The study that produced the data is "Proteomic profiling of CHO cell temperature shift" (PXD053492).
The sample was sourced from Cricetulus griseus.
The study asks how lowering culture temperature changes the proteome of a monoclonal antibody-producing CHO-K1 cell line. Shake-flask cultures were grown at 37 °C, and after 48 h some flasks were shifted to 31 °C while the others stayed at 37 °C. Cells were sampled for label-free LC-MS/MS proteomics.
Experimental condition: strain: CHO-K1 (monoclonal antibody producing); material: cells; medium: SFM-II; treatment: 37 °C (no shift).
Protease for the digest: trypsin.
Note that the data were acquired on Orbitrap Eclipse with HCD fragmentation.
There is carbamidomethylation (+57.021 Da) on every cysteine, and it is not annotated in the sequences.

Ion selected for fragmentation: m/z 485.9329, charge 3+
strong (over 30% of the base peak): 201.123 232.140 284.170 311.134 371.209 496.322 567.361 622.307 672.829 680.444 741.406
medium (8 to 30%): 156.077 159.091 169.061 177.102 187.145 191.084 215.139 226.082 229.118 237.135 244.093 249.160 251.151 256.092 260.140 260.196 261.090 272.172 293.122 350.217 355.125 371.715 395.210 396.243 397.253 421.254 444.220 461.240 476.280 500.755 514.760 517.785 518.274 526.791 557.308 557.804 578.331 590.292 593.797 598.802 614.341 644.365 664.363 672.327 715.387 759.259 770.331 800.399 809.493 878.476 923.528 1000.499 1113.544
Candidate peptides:
1. DLLHVHPESPALK [99%]
Mods: none | Calculated monoisotopic mass: 1454.7882 Da | Precursor error: -7.7 ppm | Intensity explained: 25% | Backbone bonds with an ion: 7 of 12 | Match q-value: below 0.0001 | Neutral mass: 1454.777 Da | Stretches of unproven order: D1-L2, H4-V5, E8-S9, P10-A11, L12-K13
Annotation:
- 201.123: a2
- 371.209: y7²⁺
- 741.406: y7
- 614.341: y11²⁺
- 229.118: b2
- 557.804: y10²⁺
- 260.196: y2
- 878.476: y8
- 578.331: b5
- 644.365: y6
- 598.802: b11²⁺
- 350.217: int(LHV)
- 715.387: b6
- 514.760: b9²⁺
- 249.160: y5-H2O²⁺
Likely also present: EGSMENEIAVLHK, charge 3, m/z 486.24; its peaks: y2 284.170, y3 397.253, y4 496.322, y5 567.361, y6 680.444, y8 923.528